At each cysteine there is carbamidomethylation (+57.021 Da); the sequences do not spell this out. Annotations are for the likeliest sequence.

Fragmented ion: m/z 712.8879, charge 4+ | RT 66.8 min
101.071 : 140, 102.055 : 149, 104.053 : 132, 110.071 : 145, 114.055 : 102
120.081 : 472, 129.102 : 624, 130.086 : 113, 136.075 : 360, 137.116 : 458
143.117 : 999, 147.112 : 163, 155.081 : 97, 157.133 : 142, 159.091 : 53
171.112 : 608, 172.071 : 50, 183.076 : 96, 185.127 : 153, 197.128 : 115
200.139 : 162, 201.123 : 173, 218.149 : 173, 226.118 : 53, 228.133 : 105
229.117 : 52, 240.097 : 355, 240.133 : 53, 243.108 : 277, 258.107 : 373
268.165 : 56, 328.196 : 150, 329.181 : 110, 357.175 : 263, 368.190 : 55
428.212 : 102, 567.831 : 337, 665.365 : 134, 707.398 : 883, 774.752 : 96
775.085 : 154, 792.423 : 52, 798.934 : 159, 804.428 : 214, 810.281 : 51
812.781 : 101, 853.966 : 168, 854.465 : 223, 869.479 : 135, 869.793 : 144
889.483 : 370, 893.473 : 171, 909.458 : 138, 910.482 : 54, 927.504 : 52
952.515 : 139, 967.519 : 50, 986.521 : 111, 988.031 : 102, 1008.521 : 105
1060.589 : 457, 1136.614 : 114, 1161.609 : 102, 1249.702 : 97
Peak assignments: 147.112 [y1 +K], 218.149 [y2 +A], 567.831 [y11++], 1249.702 [y12 +D], 798.934 [y15++ +SFL], 1060.589 [y20++], 707.398 [y20+++], 1161.609 [y22++ +SD], 774.752 [y22+++], 869.479 [y25+++ +GNI], 171.112 [b2 +AV], 129.102 [y1-H2O], 130.086 [y1-NH3], 200.139 [y2-H2O], 201.123 [y2-NH3], 854.465 [y16-NH3++], 143.117 [a2], 155.081 [internal-PG], 172.071 [internal-GN], 228.133 [internal-NI], 229.117 [internal-LD], 243.108 [internal-AGN], 268.165 [internal-PGL], 101.071 [imm. Q], 120.081 [imm. F], 136.075 [imm. Y], 775.085 [y22+++ M+1]
Possible peptides:
  AVAGNISDPGLQKSFLDSGYRILGAVAK isolated at M+1 (90%)
Mods: none
Molecular formula: C127H207N35O39
Theoretical neutral mass: 2846.5290 Da
Intensity explained: 58%
Bonds covered: 9 of 27
Source protein: Vinculin (VCL, P18206)
Stretches of unproven order: A1-V2, G4-I6, S7-D8, P9-K13, S14-L16, S18-V26

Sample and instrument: The sample originates from Homo sapiens. Experimental condition: material: cell lysate; method: SILAC, Q Exactive; silac pair: MCF-10A vs MCF-7. Cleaved with trypsin. Fragmentation used: HCD.